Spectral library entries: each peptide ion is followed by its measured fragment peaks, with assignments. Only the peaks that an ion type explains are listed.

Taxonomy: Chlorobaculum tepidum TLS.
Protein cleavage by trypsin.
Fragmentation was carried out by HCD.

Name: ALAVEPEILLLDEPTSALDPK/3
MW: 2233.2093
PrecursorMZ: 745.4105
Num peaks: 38
185.128 45 b2
199.108 9 int. PT
199.180 13 int. IL-28
201.123 8 int. VE-28
226.155 8 y2-18
227.103 30 int. EP
227.175 13 int. IL
229.118 17 int. VE
244.166 100 y2
245.077 17 int. DE
256.166 50 b3
300.157 9 int. AVE
327.240 11 a4
340.187 44 int. PEI
355.234 9 b4
357.177 11 int. PTSA
359.192 11 y3
387.187 10 int. SALD
414.727 7 y8^2
453.271 29 int. PEIL
484.277 22 b5
543.315 14 y5
566.356 17 int. PEILL
585.288 71 int. PTSALD
630.347 12 y6
710.372 12 b7
731.392 9 y7
810.434 11 y8-18
823.457 33 b8
828.447 75 y8
936.540 21 b9
939.478 8 y9-18
957.489 11 y9
1049.630 8 b10
1072.515 45 y10
1185.602 22 y11
1298.690 11 y12
1411.769 8 y13
Conf.: 99%